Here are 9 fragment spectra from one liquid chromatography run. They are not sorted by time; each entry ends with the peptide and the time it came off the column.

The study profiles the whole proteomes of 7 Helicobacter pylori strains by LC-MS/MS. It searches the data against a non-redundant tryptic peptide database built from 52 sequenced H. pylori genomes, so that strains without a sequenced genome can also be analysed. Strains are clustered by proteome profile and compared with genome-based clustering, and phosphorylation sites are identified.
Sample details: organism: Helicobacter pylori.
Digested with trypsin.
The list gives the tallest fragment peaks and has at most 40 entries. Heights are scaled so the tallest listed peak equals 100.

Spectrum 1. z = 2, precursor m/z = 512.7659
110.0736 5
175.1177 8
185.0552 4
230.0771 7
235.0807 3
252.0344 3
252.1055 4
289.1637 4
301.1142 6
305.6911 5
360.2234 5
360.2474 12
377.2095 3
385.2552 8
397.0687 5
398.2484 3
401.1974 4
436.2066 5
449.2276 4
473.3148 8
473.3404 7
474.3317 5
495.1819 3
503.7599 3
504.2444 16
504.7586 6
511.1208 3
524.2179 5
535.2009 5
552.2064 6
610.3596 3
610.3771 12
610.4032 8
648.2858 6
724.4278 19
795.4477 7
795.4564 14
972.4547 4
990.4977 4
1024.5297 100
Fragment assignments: {"175.1177": "y1+ +R", "473.3148": "y4+ +IGK", "610.3771": "y5+ +H", "305.6911": "y5++", "724.4278": "y6+ +N", "795.4564": "y7+ +A", "230.0771": "b2+ +ND", "301.1142": "b3+ +A", "552.2064": "b5+ +NH", "524.2179": "a5+", "503.7599": "precursor-H2O++", "1024.5297": "precursor+", "110.0736": "H immonium"}
Sequences that fit:
1. NDANHIGKR	confident
Retention time: 53.9 min

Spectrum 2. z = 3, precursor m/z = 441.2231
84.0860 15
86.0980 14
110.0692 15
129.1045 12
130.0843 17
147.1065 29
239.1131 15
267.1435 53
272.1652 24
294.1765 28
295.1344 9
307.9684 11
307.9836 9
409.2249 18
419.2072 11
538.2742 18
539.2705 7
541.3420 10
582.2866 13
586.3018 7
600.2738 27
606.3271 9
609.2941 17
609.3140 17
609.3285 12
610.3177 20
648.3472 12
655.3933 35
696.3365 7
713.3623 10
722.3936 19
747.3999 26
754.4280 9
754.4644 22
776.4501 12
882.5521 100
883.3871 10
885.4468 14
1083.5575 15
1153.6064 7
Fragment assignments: {"409.2249": "y3+ +HPR", "538.2742": "y4+ +E", "609.3140": "y5+ +A", "722.3936": "y6+ +I", "885.4468": "y7+ +Y", "1083.5575": "y9+ +PT", "239.1131": "b2+ +HT", "600.2738": "b5+ +PTY", "713.3623": "b6+ +I", "419.2072": "b4-H2O+", "86.0980": "L/I immonium", "110.0692": "H immonium"}
Sequences that fit:
1. HTPTYIAEHPR	confident
Retention time: 97.1 min

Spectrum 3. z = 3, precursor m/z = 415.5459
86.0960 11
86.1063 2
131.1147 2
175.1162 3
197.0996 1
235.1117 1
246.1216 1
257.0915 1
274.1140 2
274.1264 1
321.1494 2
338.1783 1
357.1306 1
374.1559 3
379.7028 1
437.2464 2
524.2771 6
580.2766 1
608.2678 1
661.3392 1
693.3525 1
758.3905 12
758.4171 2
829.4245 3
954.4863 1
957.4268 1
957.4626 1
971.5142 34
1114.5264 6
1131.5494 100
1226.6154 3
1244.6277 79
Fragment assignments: {"175.1162": "y1+ +R", "338.1783": "y2+ +Y", "437.2464": "y3+ +V", "524.2771": "y4+ +S", "661.3392": "y5+ +H", "758.3905": "y6+ +P", "379.7028": "y6++", "971.5142": "y8+ +GR", "1131.5494": "y9+ +C[Carbamidomethyl]", "274.1264": "b2+ +IC[Carbamidomethyl]", "321.1494": "y2-NH3+", "954.4863": "y8-NH3+", "1114.5264": "y9-NH3+", "1244.6277": "precursor+", "374.1559": "int C[Carbamidomethyl]GR", "86.0960": "L/I immonium"}
Sequences that fit:
1. IC[Carbamidomethyl]GRPHSVYR	confident
Retention time: 79.5 min

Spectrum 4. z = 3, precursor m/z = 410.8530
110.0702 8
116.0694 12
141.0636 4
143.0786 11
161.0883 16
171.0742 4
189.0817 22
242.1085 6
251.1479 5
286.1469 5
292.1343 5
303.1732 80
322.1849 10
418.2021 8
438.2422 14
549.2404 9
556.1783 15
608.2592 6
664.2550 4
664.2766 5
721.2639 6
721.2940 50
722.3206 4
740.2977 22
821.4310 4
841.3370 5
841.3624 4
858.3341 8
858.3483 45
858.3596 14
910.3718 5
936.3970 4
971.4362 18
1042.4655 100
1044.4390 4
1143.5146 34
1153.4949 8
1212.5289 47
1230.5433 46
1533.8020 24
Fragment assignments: {"303.1732": "y2+ +QR", "418.2021": "y3+ +D", "549.2404": "y4+ +M", "664.2766": "y5+ +D", "721.2940": "y6+ +G", "858.3483": "y7+ +H", "971.4362": "y8+ +L", "1042.4655": "y9+ +A", "1143.5146": "y10+ +T", "286.1469": "y2-NH3+", "171.0742": "b2-H2O+", "242.1085": "b3-H2O+", "910.3718": "b9-H2O+", "161.0883": "a2+", "1230.5433": "precursor+", "251.1479": "int LH", "322.1849": "int ALH", "110.0702": "H immonium"}
Sequences that fit:
1. STALHGDMDQR	confident
Retention time: 89.1 min

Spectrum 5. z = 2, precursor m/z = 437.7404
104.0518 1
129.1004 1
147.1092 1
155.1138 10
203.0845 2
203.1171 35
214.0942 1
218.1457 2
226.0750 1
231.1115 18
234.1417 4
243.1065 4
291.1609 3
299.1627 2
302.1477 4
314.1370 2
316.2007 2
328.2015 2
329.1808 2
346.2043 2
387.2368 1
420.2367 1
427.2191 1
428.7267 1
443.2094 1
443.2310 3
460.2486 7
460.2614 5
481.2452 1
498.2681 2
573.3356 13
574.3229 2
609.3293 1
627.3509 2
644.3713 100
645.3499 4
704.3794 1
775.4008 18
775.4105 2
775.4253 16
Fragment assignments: {"147.1092": "y1+ +K", "218.1457": "y2+ +A", "346.2043": "y3+ +Q", "460.2486": "y4+ +N", "573.3356": "y5+ +I", "644.3713": "y6+ +A", "775.4105": "y7+ +M", "231.1115": "b2+ +VM", "302.1477": "b3+ +A", "129.1004": "y1-H2O+", "329.1808": "y3-NH3+", "443.2310": "y4-NH3+", "627.3509": "y6-NH3+", "203.1171": "a2+", "203.0845": "int MA", "243.1065": "int NQ", "104.0518": "M immonium"}
Sequences that fit:
1. VMAINQAK	confident
Retention time: 101.5 min

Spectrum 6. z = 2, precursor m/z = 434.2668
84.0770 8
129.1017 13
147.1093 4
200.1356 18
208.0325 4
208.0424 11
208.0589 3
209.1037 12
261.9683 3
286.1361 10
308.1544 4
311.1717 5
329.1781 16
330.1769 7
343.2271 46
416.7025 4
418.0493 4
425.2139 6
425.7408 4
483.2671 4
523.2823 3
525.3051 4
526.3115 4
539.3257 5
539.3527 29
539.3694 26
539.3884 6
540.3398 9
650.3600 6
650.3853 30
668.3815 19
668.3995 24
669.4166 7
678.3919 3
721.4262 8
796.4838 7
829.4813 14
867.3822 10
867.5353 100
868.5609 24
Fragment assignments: {"539.3527": "y5+", "668.3995": "y6+ +E", "796.4838": "y7+ +K", "200.1356": "b2+ +AK", "329.1781": "b3+ +E", "525.3051": "b5+ +PV", "721.4262": "b7+ +PV", "129.1017": "y1-H2O+", "650.3853": "y6-H2O+", "311.1717": "b3-H2O+"}
Sequences that fit:
1. AKEPVPVK	confident
Retention time: 71.3 min

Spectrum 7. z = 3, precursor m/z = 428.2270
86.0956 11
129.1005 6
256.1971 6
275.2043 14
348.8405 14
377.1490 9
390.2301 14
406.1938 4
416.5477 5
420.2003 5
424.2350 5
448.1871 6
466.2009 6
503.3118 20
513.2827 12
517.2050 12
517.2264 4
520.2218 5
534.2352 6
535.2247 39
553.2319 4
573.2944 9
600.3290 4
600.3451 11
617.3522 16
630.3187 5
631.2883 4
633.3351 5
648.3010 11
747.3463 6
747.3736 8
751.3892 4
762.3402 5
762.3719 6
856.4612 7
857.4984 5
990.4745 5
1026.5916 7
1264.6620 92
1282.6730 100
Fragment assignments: {"275.2043": "y2+ +KK", "390.2301": "y3+ +D", "503.3118": "y4+ +L", "617.3522": "y5+ +N", "513.2827": "y9++", "466.2009": "b4+", "553.2319": "b5+ +S", "129.1005": "y1-H2O+", "600.3290": "y5-NH3+", "377.1490": "b3-H2O+", "448.1871": "b4-H2O+", "535.2247": "b5-H2O+", "648.3010": "b6-H2O+", "762.3402": "b7-H2O+", "86.0956": "L/I immonium"}
Sequences that fit:
1. EQHASLNLDKK	confident
Retention time: 89.7 min

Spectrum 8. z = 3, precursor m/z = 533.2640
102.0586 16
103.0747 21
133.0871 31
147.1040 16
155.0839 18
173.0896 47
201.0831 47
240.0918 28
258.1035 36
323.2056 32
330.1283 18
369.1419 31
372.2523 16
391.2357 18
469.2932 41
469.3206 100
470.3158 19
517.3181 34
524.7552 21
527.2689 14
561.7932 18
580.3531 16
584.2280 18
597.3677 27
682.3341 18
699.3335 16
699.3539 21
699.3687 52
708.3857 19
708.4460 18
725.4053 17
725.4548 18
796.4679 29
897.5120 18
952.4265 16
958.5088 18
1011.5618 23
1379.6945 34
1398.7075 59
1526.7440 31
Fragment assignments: {"469.3206": "y4+", "597.3677": "y5+ +Q", "796.4679": "y7+ +AQ", "897.5120": "y8+ +T", "1011.5618": "y9+ +N", "699.3539": "y12++ +EQE", "1526.7440": "y13+ +E", "201.0831": "b2+ +AE", "330.1283": "b3+ +E", "580.3531": "y5-NH3+", "561.7932": "y10-H2O++", "1379.6945": "y12-H2O+", "173.0896": "a2+", "527.2689": "precursor-H2O+++", "323.2056": "int PPK"}
Sequences that fit:
1. AEEQENTAQQPPKK	confident
Retention time: 60.8 min

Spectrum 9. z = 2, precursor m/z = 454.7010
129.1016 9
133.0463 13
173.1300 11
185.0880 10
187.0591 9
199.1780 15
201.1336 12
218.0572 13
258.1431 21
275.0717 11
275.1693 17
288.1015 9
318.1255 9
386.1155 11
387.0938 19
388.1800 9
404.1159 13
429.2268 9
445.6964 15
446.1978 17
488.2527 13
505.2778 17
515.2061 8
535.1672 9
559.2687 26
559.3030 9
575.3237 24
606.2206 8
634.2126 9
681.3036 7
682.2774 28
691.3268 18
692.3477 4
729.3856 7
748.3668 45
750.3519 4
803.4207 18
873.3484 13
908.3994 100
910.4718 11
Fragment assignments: {"275.1693": "y2+ +QK", "505.2778": "y4+ +MV", "691.3268": "y6+ +GE", "748.3668": "y7+ +G", "218.0572": "b2+ +C[Carbamidomethyl]G", "404.1159": "b4+ +GE", "535.1672": "b5+ +M", "129.1016": "y1-H2O+", "258.1431": "y2-NH3+", "488.2527": "y4-NH3+", "386.1155": "b4-H2O+", "445.6964": "precursor-H2O++"}
Sequences that fit:
1. C[Carbamidomethyl]GGEMVQK	confident
Retention time: 70.0 min